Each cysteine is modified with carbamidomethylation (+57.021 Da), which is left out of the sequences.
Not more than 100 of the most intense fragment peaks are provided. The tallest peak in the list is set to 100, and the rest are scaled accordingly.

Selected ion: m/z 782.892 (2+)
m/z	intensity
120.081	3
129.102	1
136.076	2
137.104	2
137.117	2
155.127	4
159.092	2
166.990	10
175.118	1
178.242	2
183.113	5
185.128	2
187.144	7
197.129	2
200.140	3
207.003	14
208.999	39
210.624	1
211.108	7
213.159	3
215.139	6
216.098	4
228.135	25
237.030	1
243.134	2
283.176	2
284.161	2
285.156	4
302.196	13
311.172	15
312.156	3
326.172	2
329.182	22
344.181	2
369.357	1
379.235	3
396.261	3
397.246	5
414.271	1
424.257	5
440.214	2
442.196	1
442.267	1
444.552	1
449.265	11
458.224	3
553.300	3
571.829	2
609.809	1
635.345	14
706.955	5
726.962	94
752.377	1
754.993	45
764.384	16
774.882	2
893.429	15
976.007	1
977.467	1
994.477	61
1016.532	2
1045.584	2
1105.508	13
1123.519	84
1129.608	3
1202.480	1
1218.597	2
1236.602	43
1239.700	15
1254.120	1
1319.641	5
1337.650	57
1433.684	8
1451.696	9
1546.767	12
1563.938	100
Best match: LNTLETEEWFFK[+8.0142] - near certain
Modifications: a heavy SILAC label on K12
Molecular formula: C68[13C]6H105N13[15N]2O22
Explained intensity: 55%
Bond coverage: 11 of 11
Source protein: Tyrosine-protein kinase Lyn (LYN, P07948)
Residues: 121-132
Species: Homo sapiens
Order not shown by the fragments: none
Interpreted peaks: 120.081 imm. F | 137.117 y1-H2O | 155.127 y1 | 159.092 imm. W | 187.144 int. TL-CO | 197.129 int. TL-H2O | 200.140 a2 | 211.108 b2-NH3 | 215.139 int. TL | 216.098 int. NT | 228.135 b2 | 243.134 int. LE | 302.196 y2 | 311.172 b3-H2O | 312.156 b3-NH3 | 326.172 int. TLE-H2O | 329.182 b3 | 344.181 int. TLE | 414.271 a4 | 424.257 b4-H2O | 442.267 b4 | 449.265 y3 | 458.224 int. NTLE | 553.300 b5-H2O | 635.345 y4 | 764.384 y5 | 893.429 y6 | 994.477 y7 | 1105.508 y8-H2O | 1123.519 y8 | 1218.597 y9-H2O | 1236.602 y9 | 1319.641 y10-H2O | 1337.650 y10 | 1433.684 y11-H2O | 1451.696 y11

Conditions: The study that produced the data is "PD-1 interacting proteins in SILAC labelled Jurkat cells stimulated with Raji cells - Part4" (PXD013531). Biological source: Homo sapiens. The study identifies proteins that interact with PD-1 in Jurkat T cells expressing Twin-Strep-tagged PD-1 after contact with SILAC heavy-labelled Raji B cells, expressing or lacking PD-L1, that present the superantigen SEE. Cells were analysed before stimulation and after 2 min of stimulation, in three independent replicates. Experimental condition: strain: Jurkat T cells with heavy-labelled Raji B cells; material: PD-1-OST affinity-purified complexes from cell lysate; extract: Strep-Tactin affinity purification. Enzyme: trypsin. Note that the instrument was Orbitrap Fusion Lumos. Fragment peaks have been charge-reduced to 1+ wherever their charge could be determined.